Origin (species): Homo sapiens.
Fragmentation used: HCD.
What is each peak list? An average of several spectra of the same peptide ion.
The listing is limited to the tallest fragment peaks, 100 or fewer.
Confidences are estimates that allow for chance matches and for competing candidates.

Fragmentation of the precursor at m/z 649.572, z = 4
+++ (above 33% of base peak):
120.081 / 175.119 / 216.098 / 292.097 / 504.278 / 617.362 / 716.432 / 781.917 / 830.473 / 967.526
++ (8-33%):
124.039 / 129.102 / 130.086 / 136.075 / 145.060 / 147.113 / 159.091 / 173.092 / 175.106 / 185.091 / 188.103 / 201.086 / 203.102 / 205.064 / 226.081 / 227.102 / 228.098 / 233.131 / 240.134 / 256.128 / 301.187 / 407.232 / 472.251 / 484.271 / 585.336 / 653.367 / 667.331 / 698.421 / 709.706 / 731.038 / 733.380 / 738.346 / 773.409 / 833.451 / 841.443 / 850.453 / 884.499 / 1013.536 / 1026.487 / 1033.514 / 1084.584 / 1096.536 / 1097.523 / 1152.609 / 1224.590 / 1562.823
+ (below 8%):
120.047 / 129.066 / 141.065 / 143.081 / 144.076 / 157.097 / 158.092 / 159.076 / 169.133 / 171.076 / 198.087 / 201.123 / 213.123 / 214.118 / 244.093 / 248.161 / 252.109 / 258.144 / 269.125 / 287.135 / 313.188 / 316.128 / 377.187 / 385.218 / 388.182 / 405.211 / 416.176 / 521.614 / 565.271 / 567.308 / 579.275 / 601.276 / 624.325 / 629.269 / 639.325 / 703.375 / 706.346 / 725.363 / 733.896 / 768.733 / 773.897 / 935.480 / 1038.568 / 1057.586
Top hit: SGM[Oxidation]IGSLSM[Oxidation]HPELANAHNVIVTER
Conf.: high, 99%
Could also be: none found
Formula: C108H179N33O37S2
Bond coverage: 14 of 23
From protein: Desmoglein-1 (DSG1, Q02413)
Interpreted peaks: 830.473 -> y7, 781.917 -> y14^2+, 292.097 -> b3, 617.362 -> y5, 716.432 -> y6, 175.119 -> y1, 504.278 -> y4, 967.526 -> y8, 484.271 -> y8^2+, 731.038 -> b21^3+, 698.421 -> y6-H2O, 407.232 -> y7-NH3^2+, 773.409 -> y14-NH3^2+, 850.453 -> y15^2+, 145.060 -> b2, 841.443 -> y15-H2O^2+, 228.098 -> b3-CH4SO, 1152.609 -> y10, 205.064 -> int(GM[Oxidation]), 227.102 -> int(PE), 1562.823 -> y14, 240.134 -> int(IGS-H2O), 733.380 -> y13^2+, 287.135 -> y2-NH3, 158.092 -> y1-NH3, 258.144 -> int(IGS), 567.308 -> y15^3+, 1038.568 -> y9, 388.182 -> y3-NH3, 405.211 -> y3, 521.614 -> y14^3+, 201.123 -> int(SL), 252.109 -> int(HN), 773.897 -> y14-NH3^2+ isotope, 768.733 -> y21^3+, 214.118 -> int(NV)